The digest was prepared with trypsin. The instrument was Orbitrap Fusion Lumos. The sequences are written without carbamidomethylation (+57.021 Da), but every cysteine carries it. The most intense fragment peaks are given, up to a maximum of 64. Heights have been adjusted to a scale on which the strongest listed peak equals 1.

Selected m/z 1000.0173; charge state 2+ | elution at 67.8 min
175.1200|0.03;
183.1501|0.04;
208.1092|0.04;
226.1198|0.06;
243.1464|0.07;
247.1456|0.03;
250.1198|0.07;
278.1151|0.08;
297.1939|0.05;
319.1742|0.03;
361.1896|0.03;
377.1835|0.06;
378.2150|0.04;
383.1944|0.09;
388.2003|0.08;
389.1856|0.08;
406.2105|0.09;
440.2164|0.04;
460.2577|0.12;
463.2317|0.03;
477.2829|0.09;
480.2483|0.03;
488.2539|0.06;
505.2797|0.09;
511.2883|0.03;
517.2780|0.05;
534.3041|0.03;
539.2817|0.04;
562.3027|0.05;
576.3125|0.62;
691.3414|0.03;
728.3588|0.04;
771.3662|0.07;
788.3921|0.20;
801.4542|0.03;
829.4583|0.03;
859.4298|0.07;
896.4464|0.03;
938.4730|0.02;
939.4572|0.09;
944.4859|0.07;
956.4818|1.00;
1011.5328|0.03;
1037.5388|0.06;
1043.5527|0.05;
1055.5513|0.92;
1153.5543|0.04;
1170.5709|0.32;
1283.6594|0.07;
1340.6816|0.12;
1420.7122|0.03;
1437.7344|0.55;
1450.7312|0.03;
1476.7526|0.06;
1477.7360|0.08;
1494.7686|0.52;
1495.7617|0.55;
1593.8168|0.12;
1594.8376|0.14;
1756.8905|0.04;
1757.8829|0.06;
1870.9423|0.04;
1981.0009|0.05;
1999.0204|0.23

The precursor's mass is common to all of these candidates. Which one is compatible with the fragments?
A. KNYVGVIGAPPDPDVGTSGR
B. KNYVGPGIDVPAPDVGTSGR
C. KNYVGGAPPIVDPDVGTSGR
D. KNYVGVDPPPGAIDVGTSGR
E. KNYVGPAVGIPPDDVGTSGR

B
b and y ions with a match: 14 for A, 23 for B, 14 for C, 13 for D and 16 for E.

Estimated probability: 99%
Assigned peaks: 175.1200 -> y1, 226.1198 -> b2-NH3, 243.1464 -> b2, 250.1198 -> NY-CO internal, 278.1151 -> NY internal, 319.1742 -> y3, 377.1835 -> NYV internal, 378.2150 -> a3, 383.1944 -> PGID internal, 388.2003 -> b3-H2O, 389.1856 -> b3-NH3, 406.2105 -> b3, 477.2829 -> a4, 480.2483 -> PAPDV internal, 488.2539 -> b4-NH3, 505.2797 -> b4, 534.3041 -> a5, 562.3027 -> b5, 576.3125 -> y6, 691.3414 -> y7, 771.3662 -> y8-NH3, 788.3921 -> y8, 829.4583 -> b8, 859.4298 -> y9, 938.4730 -> y10-H2O, 939.4572 -> y10-NH3, 944.4859 -> b9, 956.4818 -> y10, 1037.5388 -> y11-H2O, 1043.5527 -> b10, 1055.5513 -> y11, 1153.5543 -> y12-NH3, 1170.5709 -> y12, 1283.6594 -> y13, 1340.6816 -> y14, 1420.7122 -> y15-NH3, 1437.7344 -> y15, 1476.7526 -> y16-H2O, 1477.7360 -> y16-NH3, 1494.7686 -> y16, 1495.7617 -> y16 iso1, 1593.8168 -> y17, 1756.8905 -> y18, 1757.8829 -> y18 iso1, 1870.9423 -> y19, 1999.0204 -> parent